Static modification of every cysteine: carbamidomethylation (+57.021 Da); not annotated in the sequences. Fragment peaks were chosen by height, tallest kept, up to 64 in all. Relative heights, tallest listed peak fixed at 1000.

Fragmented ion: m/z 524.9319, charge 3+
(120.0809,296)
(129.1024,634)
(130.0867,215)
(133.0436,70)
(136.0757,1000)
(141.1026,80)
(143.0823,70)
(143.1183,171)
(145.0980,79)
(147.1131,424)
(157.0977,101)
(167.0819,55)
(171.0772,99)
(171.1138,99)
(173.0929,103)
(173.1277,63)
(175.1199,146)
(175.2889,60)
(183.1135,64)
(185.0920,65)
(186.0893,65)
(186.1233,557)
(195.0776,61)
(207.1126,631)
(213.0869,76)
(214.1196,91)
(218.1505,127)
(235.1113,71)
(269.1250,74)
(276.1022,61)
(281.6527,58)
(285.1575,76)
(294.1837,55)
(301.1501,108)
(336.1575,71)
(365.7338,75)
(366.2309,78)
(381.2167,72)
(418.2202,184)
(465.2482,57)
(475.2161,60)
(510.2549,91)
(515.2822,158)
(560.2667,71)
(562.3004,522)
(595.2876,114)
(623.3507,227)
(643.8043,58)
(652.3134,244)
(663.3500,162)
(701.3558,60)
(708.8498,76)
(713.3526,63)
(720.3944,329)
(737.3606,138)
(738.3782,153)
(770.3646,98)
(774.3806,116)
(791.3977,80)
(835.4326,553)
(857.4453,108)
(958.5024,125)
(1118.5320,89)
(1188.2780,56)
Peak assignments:
147.11 y1
218.15 y2
381.22 y3
510.25 y4
623.35 y5
720.39 y6
857.45 y7
958.50 y8
1118.53 y9
595.29 y10++
652.31 y11++
708.85 y12++
737.36 y13++
157.10 b2
130.09 y1-NH3
643.80 y11-NH3++
129.10 a2
143.12 int GL-CO
171.11 int GL
186.09 int NA
285.16 int GLN
133.04 immonium C(cam)
136.08 immonium Y
Proposed peptide: VGLNACTHPIEYAK
Chance of being right: 99%
Formula: C69H109N19O21S
Calculated mass: 1571.7766 Da
Mass error: -1.7 ppm
Matched intensity: 45%
Bond coverage: 13 of 13

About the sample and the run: Digestion: trypsin. The instrument in this experiment was Q Exactive HF.